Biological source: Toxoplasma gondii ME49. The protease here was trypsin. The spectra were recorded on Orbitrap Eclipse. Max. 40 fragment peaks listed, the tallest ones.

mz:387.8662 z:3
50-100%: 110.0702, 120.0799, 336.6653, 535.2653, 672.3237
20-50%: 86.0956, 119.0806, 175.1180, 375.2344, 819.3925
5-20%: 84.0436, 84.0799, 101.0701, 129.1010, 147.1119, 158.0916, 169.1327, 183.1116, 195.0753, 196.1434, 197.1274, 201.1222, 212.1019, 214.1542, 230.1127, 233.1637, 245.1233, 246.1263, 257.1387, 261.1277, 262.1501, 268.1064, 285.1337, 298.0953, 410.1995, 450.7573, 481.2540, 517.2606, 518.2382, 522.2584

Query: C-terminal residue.
R, arginine.

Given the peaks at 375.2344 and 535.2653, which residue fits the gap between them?
They sit 160.0309 apart, and that matches cysteine (C) with carbamidomethylation (residue mass 160.0306).

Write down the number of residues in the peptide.
A total of 9 residues.

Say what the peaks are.
175.1180 -> y1 | 262.1501 -> y2 | 375.2344 -> y3 | 535.2653 -> y4 | 672.3237 -> y5 | 336.6653 -> y5++ | 819.3925 -> y6 | 410.1995 -> y6++ | 230.1127 -> b2 | 158.0916 -> y1-NH3 | 245.1233 -> y2-NH3 | 518.2382 -> y4-NH3 | 522.2584 -> y8-NH3++ | 212.1019 -> b2-H2O | 183.1116 -> internal-LS-H2O | 201.1222 -> internal-LS | 257.1387 -> internal-FH-CO | 285.1337 -> internal-FH | 298.0953 -> internal-HC[Carbamidomethyl] | 84.0436 -> Q-NH3 immonium | 86.0956 -> L/I immonium | 101.0701 -> Q immonium | 110.0702 -> H immonium | 120.0799 -> F immonium

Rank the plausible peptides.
{"TQLFHC[Carbamidomethyl]LSR": "99%"}